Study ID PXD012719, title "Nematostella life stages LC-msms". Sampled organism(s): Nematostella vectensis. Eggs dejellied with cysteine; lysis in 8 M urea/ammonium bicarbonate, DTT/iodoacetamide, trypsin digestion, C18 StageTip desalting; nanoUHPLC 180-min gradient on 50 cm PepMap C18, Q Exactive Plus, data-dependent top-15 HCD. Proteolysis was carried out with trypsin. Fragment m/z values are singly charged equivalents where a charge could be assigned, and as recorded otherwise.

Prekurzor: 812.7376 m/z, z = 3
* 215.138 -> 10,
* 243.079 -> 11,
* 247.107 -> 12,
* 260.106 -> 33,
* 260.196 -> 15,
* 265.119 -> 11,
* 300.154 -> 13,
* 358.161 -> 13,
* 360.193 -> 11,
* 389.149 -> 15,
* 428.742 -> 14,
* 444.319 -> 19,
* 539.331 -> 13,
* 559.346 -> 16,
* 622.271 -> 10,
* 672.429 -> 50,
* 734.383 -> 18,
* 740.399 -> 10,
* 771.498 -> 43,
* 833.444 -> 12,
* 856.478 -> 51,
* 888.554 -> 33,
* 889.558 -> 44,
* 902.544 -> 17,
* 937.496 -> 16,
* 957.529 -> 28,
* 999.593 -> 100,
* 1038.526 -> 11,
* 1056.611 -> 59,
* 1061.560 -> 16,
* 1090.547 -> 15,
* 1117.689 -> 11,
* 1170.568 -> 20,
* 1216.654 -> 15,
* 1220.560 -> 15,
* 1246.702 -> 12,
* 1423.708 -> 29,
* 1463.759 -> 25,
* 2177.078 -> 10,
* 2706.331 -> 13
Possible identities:
* MQEFKVDLNDC[Carbamidomethyl]GPMVLDALIK [0.99]
Modified residues: carbamidomethylation on C11
Mass error: +0.4 ppm
Share of listed intensity explained: 49%
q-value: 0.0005
What each peak is:
- 243.079: b2-NH3
- 260.106: b2
- 260.196: y2
- 300.154: internal-LDA
- 389.149: b3
- 444.319: y4
- 559.346: y5
- 672.429: y6
- 771.498: y7
- 902.544: y8
- 999.593: y9
- 1056.611: y10
- 1216.654: y11
- 1220.560: b10
- 2177.078: y19